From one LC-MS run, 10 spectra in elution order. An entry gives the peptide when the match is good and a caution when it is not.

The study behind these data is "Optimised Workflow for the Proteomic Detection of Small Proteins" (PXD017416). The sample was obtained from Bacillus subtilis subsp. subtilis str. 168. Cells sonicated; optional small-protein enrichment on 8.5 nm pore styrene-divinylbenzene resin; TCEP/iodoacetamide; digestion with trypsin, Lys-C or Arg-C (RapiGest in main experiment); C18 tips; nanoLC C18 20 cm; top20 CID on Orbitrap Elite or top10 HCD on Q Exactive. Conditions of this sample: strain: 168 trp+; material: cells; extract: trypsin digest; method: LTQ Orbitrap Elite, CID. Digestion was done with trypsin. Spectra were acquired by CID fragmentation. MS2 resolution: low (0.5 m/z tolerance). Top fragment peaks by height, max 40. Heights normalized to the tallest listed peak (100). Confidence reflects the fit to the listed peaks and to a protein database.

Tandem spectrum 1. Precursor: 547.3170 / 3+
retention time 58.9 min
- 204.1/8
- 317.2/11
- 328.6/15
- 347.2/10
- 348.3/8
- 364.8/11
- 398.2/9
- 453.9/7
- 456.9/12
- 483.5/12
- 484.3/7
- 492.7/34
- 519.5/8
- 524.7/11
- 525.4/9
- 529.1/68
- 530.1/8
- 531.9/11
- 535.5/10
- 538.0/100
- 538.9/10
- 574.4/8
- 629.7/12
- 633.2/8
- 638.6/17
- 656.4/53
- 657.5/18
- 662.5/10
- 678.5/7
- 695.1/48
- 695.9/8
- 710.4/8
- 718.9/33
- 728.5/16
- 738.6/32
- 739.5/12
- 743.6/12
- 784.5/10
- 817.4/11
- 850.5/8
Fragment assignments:
204.1  y2
317.2  y3
364.8  b7++
456.9  y8++
492.7  b9++ or y9++
656.4  y6
662.5  b12++ or y13-H2O++
718.9  b13++
728.5  b7
738.6  b14-H2O++
784.5  y7
Proposed sequence: (+57.02)-KLSATVAQQPELIGK
Probability correct: 0.50
Other candidates: another sequence or form 0.50

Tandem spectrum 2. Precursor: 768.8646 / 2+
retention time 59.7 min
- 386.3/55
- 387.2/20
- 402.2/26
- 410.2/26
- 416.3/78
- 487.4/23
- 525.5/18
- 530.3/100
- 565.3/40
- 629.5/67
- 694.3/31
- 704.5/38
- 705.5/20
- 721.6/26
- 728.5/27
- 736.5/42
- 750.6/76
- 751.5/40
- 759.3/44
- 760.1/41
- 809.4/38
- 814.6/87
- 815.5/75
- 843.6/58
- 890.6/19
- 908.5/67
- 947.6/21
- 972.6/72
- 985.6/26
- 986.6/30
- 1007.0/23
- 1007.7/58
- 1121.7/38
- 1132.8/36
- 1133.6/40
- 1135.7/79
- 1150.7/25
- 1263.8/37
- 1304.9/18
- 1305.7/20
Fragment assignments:
402.2  b3
416.3  y4
530.3  y5
565.3  b4
629.5  y6
694.3  b5
728.5  y7
760.1  precursor-H2O++
809.4  b6
843.6  y8
890.6  b7-H2O
908.5  b7
972.6  y9
1007.7  b8
1121.7  b9
1135.7  y10
1263.8  y11
Proposed sequence: (+57.02)-TDQYEDVVNPATK
Probability correct: 0.70
Other candidates: another sequence or form 0.30

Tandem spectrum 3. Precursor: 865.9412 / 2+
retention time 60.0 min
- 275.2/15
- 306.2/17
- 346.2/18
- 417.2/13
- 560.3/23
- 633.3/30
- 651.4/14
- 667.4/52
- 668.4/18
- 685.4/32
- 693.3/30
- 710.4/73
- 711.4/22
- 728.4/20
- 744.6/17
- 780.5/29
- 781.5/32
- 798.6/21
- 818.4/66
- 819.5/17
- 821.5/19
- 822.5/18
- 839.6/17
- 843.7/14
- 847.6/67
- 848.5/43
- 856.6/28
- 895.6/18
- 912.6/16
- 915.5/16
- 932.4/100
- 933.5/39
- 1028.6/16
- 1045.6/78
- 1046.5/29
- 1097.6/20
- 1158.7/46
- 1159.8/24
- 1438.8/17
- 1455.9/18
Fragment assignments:
275.2  y3
346.2  y4
417.2  y5
633.3  y7
667.4  b6-H2O
685.4  b6
744.6  y15++
780.5  b7-H2O
781.5  b7-NH3
798.6  b7
818.4  y9
819.5  y9 isotope
856.6  precursor-H2O++
895.6  b8-NH3
912.6  b8
915.5  y10-NH3
932.4  y10
933.5  y10 isotope
1028.6  y11-NH3
1045.6  y11
1046.5  y11 isotope
1097.6  b10
1158.7  y12
1159.8  y12 isotope
1455.9  b14
Proposed sequence: EINSQLLNGQSEAAAGK selected as M+1
Probability correct: 0.99
Other candidates: none found

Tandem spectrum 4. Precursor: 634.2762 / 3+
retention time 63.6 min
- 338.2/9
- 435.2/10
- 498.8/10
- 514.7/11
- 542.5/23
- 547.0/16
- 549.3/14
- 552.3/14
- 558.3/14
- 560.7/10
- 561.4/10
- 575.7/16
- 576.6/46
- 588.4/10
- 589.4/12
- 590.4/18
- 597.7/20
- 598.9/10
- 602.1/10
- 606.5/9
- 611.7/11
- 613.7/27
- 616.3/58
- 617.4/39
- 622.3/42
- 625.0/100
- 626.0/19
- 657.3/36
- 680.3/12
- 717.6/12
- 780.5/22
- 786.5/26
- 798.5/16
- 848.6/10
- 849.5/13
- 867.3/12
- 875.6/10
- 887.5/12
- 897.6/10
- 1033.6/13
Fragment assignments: no assignments
Proposed sequence: unknown

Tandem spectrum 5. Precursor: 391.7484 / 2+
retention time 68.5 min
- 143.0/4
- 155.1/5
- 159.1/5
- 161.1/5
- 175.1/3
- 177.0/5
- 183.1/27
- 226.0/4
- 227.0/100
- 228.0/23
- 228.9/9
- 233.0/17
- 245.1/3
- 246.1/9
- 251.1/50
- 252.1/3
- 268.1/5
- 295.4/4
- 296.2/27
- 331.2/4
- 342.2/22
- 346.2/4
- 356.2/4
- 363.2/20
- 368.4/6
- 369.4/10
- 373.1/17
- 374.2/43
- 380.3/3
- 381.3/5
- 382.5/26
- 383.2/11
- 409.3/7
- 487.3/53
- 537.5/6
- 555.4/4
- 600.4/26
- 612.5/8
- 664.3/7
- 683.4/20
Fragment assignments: no assignments
Proposed sequence: unidentified

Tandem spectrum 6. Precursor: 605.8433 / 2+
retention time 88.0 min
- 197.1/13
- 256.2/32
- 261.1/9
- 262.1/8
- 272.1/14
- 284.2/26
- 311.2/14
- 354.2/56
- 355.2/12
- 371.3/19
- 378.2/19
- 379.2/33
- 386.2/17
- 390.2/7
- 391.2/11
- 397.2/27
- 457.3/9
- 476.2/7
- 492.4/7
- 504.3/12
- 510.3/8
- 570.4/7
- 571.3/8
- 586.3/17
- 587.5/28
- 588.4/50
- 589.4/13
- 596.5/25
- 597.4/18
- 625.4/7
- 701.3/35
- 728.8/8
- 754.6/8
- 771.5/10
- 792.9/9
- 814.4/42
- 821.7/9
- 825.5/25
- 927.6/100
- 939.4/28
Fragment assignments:
256.2  a2
272.1  y2
284.2  b2
379.2  b3-H2O
386.2  y3
397.2  b3
457.3  y4
492.4  b4-H2O
510.3  b4
586.3  y5
625.4  b5
701.3  y6
754.6  b6
814.4  y7
825.5  b7
927.6  y8
939.4  b8
Proposed sequence: (+57.02)-LIIIDEANPR
Probability correct: 0.65
Other candidates: another sequence or form 0.35

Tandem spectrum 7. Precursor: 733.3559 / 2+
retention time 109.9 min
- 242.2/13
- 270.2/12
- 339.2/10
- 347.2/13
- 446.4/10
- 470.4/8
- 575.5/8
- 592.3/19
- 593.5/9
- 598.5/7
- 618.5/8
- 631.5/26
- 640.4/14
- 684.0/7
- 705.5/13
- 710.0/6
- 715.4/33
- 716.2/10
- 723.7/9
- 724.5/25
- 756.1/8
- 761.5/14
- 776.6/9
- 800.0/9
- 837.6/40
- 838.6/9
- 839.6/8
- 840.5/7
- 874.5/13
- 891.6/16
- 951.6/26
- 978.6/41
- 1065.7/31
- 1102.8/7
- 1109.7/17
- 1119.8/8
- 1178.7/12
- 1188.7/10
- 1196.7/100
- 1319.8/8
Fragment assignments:
242.2  a2
270.2  b2
339.2  b3-H2O
446.4  y8++
470.4  b4-H2O
575.5  b5
592.3  y5
593.5  y5 isotope
705.5  y6
724.5  precursor-H2O++
761.5  b7
776.6  y7
874.5  b8
891.6  y8
978.6  y9
1109.7  y10
1178.7  y11-H2O
1188.7  b11
1196.7  y11
1319.8  b12
Proposed sequence: (+57.02)-VISMSDAINEAMK
Probability correct: 0.45
Other candidates: another sequence or form 0.55

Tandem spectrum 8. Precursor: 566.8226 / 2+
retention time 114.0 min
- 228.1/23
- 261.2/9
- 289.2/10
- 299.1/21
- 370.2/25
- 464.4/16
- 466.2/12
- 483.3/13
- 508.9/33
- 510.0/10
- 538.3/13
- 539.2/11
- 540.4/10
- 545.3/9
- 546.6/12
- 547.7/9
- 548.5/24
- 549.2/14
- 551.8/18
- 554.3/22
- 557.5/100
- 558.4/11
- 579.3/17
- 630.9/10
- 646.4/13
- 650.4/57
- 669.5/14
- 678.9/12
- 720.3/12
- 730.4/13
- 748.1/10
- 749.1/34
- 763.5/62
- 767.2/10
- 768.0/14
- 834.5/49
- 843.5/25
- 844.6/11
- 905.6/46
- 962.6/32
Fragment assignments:
228.1  b2
299.1  b3
370.2  b4
464.4  y4
483.3  b5
554.3  b6
557.5  precursor-H2O++
579.3  y5
650.4  y6
669.5  b7
763.5  y7
834.5  y8
905.6  y9
962.6  y10
Proposed sequence: (+57.02)-IGAALADLGFK
Probability correct: 0.65
Other candidates: another sequence or form 0.35

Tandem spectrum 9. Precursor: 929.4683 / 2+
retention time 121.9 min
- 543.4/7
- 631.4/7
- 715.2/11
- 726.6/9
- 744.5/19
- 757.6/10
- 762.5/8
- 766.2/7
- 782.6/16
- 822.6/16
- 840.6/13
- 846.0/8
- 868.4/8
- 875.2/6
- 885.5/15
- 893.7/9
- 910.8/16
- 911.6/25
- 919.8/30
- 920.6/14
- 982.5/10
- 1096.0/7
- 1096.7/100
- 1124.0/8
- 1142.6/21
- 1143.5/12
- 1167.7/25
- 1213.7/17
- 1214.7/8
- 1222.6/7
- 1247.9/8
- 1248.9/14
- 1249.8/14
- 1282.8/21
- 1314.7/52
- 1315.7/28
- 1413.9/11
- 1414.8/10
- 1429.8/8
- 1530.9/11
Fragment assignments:
744.5  b7-H2O
762.5  b7
766.2  y13++
822.6  y14++
982.5  y8-NH3
1096.7  y9
1167.7  y10
1282.8  y11
1429.8  y12
1530.9  y13
Proposed sequence: TIITFDAPGYEDLQFK
Probability correct: 0.90
Other candidates: none found

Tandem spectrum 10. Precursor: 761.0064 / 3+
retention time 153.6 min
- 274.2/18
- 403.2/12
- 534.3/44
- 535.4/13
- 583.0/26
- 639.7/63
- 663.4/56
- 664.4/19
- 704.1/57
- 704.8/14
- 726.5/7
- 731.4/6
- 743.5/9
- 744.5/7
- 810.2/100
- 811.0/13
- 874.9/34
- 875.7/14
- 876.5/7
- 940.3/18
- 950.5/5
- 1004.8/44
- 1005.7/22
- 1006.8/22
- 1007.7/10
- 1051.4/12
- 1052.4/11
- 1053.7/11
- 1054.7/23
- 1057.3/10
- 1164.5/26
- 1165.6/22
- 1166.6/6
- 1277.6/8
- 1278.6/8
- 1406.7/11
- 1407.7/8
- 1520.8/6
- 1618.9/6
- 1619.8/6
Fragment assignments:
274.2  y2
403.2  y3
534.3  y4
535.4  y4 isotope
583.0  b9++
639.7  b10++
663.4  y5
664.4  y5 isotope
704.1  b11++
810.2  b13++
874.9  b14++
940.3  b15++
1004.8  b16++
1051.4  b8
1164.5  b9
1165.6  b9 isotope
1277.6  b10
1278.6  b10 isotope
1406.7  b11
1407.7  b11 isotope
1618.9  b13
1619.8  b13 isotope
Proposed sequence: (+57.02)-C(+57.02)DMVDDEELLELVEMEVR
Probability correct: 0.30
Other candidates: C(+57.02)DMVDDE(+57.02)ELLELVEMEVR 0.10; C(+57.02)DMVDDEE(+57.02)LLELVEMEVR 0.10; C(+57.02)DM(+57.02)VDDEELLELVEMEVR 0.05; another sequence or form 0.45